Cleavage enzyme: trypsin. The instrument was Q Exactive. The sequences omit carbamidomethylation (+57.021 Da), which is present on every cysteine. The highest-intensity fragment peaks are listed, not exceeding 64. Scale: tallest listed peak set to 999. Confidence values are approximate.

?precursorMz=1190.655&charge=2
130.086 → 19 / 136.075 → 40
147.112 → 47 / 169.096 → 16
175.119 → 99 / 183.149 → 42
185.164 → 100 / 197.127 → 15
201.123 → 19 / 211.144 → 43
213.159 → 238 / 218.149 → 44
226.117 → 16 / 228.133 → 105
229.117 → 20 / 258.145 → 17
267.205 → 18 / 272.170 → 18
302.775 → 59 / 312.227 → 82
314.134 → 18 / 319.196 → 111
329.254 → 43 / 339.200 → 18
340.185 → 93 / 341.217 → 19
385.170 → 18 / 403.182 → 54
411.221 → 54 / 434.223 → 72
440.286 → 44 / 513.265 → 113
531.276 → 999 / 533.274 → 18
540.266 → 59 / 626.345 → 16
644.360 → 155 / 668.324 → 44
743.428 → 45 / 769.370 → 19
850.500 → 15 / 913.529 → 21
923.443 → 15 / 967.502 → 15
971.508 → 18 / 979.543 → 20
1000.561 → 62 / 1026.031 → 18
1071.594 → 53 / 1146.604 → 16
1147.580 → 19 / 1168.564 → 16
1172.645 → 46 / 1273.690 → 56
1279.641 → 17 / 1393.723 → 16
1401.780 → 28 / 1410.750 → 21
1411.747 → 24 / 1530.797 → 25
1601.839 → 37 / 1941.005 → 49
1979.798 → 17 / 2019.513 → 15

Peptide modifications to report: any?
Modifications to report: none.

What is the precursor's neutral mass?
The calculation (m/z − 1.00728) × 2 returns 2379.295 Da.

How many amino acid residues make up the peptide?
A total of 23 residues.

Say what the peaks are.
y1+ (147.112), y2+ (218.149), y3+ (319.196), y4+ (434.223), y5+ (531.276), y6+ (644.360), y7+ (743.428), y9+ (913.529), y10+ (1000.561), y11+ (1071.594), y12+ (1172.645), y13+ (1273.690), y15+ (1530.797), y16+ (1601.839), y19+ (1941.005), b2+ (213.159), b3+ (312.227), b4+ (440.286), b8+ (850.500), b9+ (979.543), y1-NH3+ (130.086), y2-NH3+ (201.123), y5-H2O+ (513.265), y6-H2O+ (626.345), y20-H2O++ (1026.031), a2+ (185.164), internal PL-CO (183.149), internal PL (211.144), internal QP (226.117), internal VQ (228.133), internal SGL (258.145), internal PDT (314.134), internal QPL (339.200), internal PLE (340.185), internal LVQ (341.217), internal PDTA (385.170), internal PLEA (411.221), internal PLEAE (540.266), internal PLEAEQ (668.324)

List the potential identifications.
VLVQPLEAEQTTASGLVIPDTAK
ID confidence: secure, 99%